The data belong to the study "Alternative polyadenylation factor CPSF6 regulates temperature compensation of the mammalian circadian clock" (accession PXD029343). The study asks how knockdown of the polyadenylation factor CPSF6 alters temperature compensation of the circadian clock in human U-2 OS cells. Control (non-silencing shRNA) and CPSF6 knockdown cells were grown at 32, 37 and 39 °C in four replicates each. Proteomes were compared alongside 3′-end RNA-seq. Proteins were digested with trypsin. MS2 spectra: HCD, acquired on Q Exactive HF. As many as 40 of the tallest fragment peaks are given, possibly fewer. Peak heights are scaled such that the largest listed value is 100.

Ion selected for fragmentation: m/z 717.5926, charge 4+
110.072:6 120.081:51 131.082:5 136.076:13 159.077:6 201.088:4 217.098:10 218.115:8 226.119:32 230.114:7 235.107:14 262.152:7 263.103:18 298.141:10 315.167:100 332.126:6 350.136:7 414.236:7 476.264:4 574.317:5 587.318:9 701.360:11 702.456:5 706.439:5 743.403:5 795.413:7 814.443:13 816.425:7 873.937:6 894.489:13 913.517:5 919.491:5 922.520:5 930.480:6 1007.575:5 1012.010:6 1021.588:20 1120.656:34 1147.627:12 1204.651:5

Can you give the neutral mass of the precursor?
2866.341 Da, the result of (m/z minus 1.00728) times 4.

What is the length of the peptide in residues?
Peptide length = 25 residues.

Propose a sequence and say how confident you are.
#1 FDSASSSYYLDM(+15.99)HSLPHVINPVESR [99%]

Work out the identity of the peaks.
110.072	H immonium
120.081	F immonium
136.076	Y immonium
235.107	a2
262.152	y2
263.103	b2
332.126	b3-H2O
350.136	b3
574.317	y10++
587.318	y5
701.360	y6
814.443	y7
816.425	y14++
873.937	y15++
913.517	y8
930.480	y16++
1012.010	y17++
1147.627	y10

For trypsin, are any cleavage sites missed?
Zero.